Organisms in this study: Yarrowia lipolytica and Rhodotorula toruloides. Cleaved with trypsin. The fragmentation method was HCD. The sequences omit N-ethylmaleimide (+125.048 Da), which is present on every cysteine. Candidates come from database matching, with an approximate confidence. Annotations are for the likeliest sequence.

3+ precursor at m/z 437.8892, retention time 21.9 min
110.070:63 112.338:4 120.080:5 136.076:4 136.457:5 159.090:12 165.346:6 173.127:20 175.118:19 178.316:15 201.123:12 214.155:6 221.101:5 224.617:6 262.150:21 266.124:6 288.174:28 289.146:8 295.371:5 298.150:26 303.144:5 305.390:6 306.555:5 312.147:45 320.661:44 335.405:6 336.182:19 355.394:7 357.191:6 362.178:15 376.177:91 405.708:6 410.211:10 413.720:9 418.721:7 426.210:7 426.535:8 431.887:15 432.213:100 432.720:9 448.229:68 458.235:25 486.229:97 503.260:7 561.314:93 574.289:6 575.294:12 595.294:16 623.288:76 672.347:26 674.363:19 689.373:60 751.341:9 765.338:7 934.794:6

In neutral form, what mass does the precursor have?
1310.646 Da, i.e. (m/z − 1.00728) × 3.

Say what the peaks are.
175.118 is y1, 262.150 is y2, 448.229 is y3, 224.617 is y3²⁺, 561.314 is y4, 689.373 is y5, 413.720 is y6²⁺, 357.191 is b3, 486.229 is b4, 623.288 is b5, 312.147 is b5²⁺, 751.341 is b6, 376.177 is b6²⁺, 432.720 is b7²⁺, 672.347 is y5-NH3, 336.182 is y5-H2O²⁺, 303.144 is b5-H2O²⁺, 458.235 is a4, 595.294 is a5, 431.887 is prec-H2O³⁺, 432.213 is prec-NH3³⁺, 266.124 is int HQ, 110.070 is H immonium, 159.090 is W immonium

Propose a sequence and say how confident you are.
REAEHQIWSR (very strong)

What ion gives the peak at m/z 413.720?
That peak, m/z 413.720, is y6²⁺: the last 6 residues (HQIWSR), charge 2+.

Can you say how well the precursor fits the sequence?
With a calculated m/z of 437.8899, the error comes to -1.7 ppm.

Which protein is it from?
RHTO0S07e02366g1_1 (RHTO0S_07e02366g, A0A061AZH8, Rhodotorula toruloides), residues 173 to 182 (other genes whose proteins hold it: 1).